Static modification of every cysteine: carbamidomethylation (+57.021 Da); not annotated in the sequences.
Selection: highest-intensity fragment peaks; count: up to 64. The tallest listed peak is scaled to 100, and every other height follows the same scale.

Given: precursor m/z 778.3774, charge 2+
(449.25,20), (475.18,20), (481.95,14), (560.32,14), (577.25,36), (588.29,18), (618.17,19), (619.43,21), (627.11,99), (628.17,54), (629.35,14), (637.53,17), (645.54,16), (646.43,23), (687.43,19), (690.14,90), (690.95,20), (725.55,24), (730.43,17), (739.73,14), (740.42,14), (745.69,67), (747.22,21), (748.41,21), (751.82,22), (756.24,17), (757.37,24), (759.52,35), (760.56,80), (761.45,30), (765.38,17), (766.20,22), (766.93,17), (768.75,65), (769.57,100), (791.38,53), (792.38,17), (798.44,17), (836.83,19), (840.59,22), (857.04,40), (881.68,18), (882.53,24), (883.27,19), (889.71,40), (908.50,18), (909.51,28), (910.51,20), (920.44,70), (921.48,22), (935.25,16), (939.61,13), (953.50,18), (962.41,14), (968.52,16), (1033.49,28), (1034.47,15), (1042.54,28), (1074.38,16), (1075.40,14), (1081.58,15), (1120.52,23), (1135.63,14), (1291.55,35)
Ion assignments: y4 (449.25); y5 +Q (577.25); y6 +I (690.14); y7 +T (791.38); y8 +E (920.44); y9 +L (1033.49); y10 +S (1120.52); y12 +GN (1291.55); y12^2+ (646.43); b7 (765.38); b7-H2O (747.22); b9-NH3 (962.41); precursor-H2O^2+ (769.57); y6 iso1 (690.95); y7 iso1 (792.38); y8 iso1 (921.48); y9 iso1 (1034.47)
Suggested sequence: TYGNSLETIQNMGK - confident
Modified residues: none
Chemical formula: C65H106N18O24S
Error: +3.5 ppm
Explained intensity: 33%
Bond coverage: 8 of 13
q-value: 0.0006
Precursor neutral mass: 1554.740 Da

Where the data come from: Sampled organism(s): Magallana gigas. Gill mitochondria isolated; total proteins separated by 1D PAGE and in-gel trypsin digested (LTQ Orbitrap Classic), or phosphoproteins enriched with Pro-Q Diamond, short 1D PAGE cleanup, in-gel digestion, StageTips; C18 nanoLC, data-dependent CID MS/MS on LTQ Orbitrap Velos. Recorded for this sample: material: gill mitochondria; extract: phosphoprotein-enriched mitochondrial proteins. The peptides come from proteins digested with trypsin. Fragment masses are of low resolution, good to about 0.5 m/z.